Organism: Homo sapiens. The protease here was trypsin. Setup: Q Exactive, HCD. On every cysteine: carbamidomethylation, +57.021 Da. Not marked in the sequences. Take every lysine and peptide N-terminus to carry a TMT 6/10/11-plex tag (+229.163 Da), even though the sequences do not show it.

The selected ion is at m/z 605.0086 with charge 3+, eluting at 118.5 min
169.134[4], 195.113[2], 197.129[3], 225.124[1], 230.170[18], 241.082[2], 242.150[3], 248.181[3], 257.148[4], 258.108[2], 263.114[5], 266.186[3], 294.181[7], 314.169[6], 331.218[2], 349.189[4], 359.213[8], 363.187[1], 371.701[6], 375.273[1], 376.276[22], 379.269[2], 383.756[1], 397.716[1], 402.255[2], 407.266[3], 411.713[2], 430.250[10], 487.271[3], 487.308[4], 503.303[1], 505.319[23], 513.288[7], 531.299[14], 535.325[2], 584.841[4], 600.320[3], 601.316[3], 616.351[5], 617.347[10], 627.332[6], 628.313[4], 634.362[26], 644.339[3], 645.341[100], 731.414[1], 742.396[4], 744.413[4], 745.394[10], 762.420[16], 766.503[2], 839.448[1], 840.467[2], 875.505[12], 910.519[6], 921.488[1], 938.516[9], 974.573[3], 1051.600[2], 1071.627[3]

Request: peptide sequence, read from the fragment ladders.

Converting the precursor at m/z 605.0086 (3+) to neutral mass gives 1812.004 Da.

y ions read from the C-terminal end; the starting point is water plus a proton (19.018):
y1 376.276: +357.258 = K(+229.16)
y2 505.319: +129.043 = E
y3 634.362: +129.043 = E
y4 762.420: +128.058 = Q
y5 875.505: +113.085 = L/I
y6 974.573: +99.068 = V
y7 1071.627: +97.054 = P
What is left from the last y ion to MH+: 741.38 = residues not identified by this step

b series, reading in from the N-terminus, initial value a proton (1.007):
b1 359.213: +358.206 = E with the terminal +229.16
b2 430.250: +71.037 = A
b3 531.299: +101.049 = T
b4 645.341: +114.042 = N
b5 742.396: +97.055 = P
b6 839.448: +97.052 = P
b7 938.516: +99.068 = V
b8 1051.600: +113.084 = L/I

Peptide matched to the spectrum: EATNPPVIQEEK, computed mass 1812.003 Da. Note that the steps do not separate L from I.

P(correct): 99%
Peak labels:
645.341: b4
634.362: y3
505.319: y2
376.276: y1
230.170: intact tag
762.420: y4
531.299: b3
875.505: y5
745.394: y4-NH3
430.250: b2
617.347: a4
938.516: b7
359.213: b1
294.181: PPV internal
513.288: b3-H2O
627.332: b4-H2O
910.519: a7
616.351: y3-H2O
742.396: b5
487.308: y2-H2O
744.413: y4-H2O
584.841: y8 2+
169.134: PV-CO internal
628.313: b4-NH3
242.150: IQ internal
974.573: y6
1071.627: y7
197.129: PV internal
407.266: PPVI internal
535.325: PPVIQ internal
195.113: PP internal
331.218: a1
1051.600: b8
402.255: a2
258.108: QE internal
503.303: a3
921.488: b7-NH3
839.448: b6